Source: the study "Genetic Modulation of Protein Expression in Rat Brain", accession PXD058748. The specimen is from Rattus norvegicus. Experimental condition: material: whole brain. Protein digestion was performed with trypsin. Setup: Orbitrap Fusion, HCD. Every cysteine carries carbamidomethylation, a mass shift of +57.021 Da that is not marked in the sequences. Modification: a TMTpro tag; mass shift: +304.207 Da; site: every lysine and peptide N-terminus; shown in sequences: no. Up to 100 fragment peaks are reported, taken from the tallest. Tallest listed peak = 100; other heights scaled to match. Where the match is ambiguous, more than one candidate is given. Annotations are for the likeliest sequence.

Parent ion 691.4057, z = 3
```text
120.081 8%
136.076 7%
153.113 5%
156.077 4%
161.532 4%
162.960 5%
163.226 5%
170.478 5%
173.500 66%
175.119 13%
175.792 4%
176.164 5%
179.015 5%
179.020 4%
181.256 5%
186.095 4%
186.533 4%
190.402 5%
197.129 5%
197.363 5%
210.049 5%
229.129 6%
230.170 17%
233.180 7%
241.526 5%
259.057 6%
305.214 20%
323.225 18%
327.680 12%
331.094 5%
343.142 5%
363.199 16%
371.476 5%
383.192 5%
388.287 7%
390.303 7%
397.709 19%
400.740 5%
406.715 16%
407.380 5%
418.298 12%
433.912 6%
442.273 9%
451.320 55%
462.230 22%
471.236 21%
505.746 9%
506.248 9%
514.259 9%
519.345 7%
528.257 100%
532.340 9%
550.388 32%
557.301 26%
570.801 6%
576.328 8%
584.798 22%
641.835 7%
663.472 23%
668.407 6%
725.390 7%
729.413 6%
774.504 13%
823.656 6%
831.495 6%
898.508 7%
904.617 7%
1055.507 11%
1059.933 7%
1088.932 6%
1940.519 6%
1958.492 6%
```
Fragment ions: 451.320 (y1), 550.388 (y2), 663.472 (y3), 904.617 (y5), 442.273 (b1), 557.301 (b2), 327.680 (b3²⁺), 725.390 (b4), 363.199 (b4²⁺), 406.715 (b5²⁺), 471.236 (b6²⁺), 1055.507 (b7), 528.257 (b7²⁺), 584.798 (b8²⁺), 774.504 (y4-NH3), 397.709 (b5-H2O²⁺), 462.230 (b6-H2O²⁺), 305.214 (cleaved tag)
Peptide call: HDPASENILQLVK
How sure: high, 99%
Bonds covered: 11 of 12 | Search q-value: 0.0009 | Source protein: Serine/threonine-protein kinase D1 (Prkd1, Q9WTQ1) | Location: 104-116 | Organism: Rattus norvegicus | Residues whose order the peaks leave open: L9-Q10